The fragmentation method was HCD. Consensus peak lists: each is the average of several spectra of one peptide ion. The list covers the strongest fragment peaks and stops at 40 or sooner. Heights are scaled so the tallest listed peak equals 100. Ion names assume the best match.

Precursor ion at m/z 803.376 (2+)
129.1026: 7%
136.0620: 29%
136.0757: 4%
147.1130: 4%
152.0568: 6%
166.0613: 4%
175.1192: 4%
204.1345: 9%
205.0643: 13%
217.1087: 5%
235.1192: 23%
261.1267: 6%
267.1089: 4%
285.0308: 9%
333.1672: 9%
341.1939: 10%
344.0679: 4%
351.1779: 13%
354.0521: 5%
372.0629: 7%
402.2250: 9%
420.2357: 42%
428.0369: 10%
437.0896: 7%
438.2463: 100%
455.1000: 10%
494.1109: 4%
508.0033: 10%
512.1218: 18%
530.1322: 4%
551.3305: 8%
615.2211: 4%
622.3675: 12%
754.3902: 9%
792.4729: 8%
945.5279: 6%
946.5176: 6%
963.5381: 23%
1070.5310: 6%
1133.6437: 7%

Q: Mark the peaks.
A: 147.1130 [y1 +K]; 204.1345 [y2 +G]; 341.1939 [y3 +H]; 438.2463 [y4 +P]; 551.3305 [y5 +I]; 622.3675 [y6 +A]; 792.4729 [y8 +GI]; 963.5381 [y10 +GN]; 1133.6437 [y12 +GI]; 205.0643 [b2 +M[+15.9949]G]; 372.0629 [b3 +S[+79.9663]]; 530.1322 [b5 +TG]; 129.1026 [y1-H2O]; 420.2357 [y4-H2O]; 946.5176 [y10-NH3]; 354.0521 [b3-H2O]; 455.1000 [b4-H2O]; 512.1218 [b5-H2O]; 1070.5310 [b12-H3PO4]; 344.0679 [a3]; 754.3902 [p-H3PO4²⁺]; 235.1192 [internal-PH]

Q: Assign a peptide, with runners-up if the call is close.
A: {"M[+15.9949]GS[+79.9663]TGIGNGIAIPHGK": "fairly high"}